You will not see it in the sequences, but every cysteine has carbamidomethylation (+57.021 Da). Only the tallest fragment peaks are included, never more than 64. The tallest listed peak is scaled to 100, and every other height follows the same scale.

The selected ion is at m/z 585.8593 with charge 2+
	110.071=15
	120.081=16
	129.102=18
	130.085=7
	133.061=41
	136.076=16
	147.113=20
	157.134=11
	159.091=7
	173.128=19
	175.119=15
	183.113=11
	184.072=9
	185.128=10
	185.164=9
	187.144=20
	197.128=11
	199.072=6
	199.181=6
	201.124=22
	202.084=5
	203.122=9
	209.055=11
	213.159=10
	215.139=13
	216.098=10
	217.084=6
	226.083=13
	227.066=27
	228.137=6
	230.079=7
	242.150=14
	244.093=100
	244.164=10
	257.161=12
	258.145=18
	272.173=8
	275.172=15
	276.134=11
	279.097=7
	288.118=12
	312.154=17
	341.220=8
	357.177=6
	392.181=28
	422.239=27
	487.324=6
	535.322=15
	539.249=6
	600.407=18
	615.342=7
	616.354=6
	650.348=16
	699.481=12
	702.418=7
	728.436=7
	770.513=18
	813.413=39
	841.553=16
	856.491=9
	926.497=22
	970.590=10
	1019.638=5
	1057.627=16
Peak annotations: {"y1-H2O": 129.10, "y1-NH3": 130.09, "y1": 147.11, "a2": 173.13, "b2-H2O": 183.11, "b2": 201.12, "int AAV": 242.15, "int SEA": 288.12, "b3-H2O": 312.15, "int VLQ": 341.22, "y4": 487.32, "y5": 600.41, "y6": 699.48, "y7": 770.51, "y8": 841.55, "y9": 970.59, "y10": 1057.63}
Suggested sequence: LSEAAVLQIVK [99%]
Formula: C53H95N13O16 | Monoisotopic mass: 1169.7020 Da | Error: +1.8 ppm | Intensity explained: 26% | Backbone bonds with an ion: 8 of 10 | Protein match: Acid sphingomyelinase-like phosphodiesterase (SMPDL3B, A6QQN6) | Protein positions: 103-113 | Organism: Bos taurus | Precursor neutral mass: 1169.704 Da
Further peaks fit a co-eluting peptide: DQIYDIFQK [z=2] - b2 244.09, y2 275.17, b3 357.18, y3 422.24, y4 535.32, y5 650.35, y6 813.41, y7 926.50

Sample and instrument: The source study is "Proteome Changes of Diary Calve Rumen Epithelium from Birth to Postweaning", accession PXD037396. The sample was prepared from Bos taurus. Experimental condition: strain: Holstein; material: rumen epithelium. Proteins were digested with trypsin. The instrument in this experiment was Q Exactive HF; ions were fragmented by HCD.